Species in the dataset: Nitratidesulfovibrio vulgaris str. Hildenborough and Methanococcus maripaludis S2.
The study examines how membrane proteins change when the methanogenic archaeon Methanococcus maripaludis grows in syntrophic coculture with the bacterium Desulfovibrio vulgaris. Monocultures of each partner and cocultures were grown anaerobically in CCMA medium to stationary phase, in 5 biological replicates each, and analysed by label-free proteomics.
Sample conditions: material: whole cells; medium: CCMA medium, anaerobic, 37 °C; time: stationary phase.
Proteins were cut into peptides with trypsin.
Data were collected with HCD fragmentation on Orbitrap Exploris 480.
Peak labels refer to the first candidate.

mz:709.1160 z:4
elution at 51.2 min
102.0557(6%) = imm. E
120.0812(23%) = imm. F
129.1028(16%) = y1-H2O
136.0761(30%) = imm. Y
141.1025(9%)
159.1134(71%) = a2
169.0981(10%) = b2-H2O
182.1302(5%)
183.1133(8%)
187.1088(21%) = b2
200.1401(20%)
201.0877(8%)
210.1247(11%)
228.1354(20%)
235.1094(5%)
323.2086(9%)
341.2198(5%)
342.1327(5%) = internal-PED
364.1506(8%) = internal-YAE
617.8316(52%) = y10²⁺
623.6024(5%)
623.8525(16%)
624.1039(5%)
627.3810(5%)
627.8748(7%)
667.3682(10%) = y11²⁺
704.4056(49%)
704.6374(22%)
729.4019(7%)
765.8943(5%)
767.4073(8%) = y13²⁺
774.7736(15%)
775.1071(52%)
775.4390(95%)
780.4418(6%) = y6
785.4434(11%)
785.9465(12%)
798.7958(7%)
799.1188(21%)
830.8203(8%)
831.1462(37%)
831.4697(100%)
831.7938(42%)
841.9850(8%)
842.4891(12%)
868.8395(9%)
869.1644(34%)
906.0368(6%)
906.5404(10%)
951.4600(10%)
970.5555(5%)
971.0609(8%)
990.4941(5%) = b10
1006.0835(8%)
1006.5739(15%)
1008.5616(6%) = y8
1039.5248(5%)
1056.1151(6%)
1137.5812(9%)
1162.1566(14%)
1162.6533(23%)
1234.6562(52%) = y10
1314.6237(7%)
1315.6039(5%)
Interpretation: SVSSIMKEAGFYAEVPEDLFNLMKK (probable, 90%)
Monoisotopic mass: 2832.4078 Da
Precursor mass error: +9.6 ppm
Intensity explained: 29%
Cleavages seen: 7 of 24
Protein: Small ribosomal subunit protein uS15 (rps15, Q6LWX5)
Protein positions: 70-94
Stretches of unproven order: S1-V2, S3-G10, F11-Y12, A13-E14, P16-E17, D18-L19, F20-K25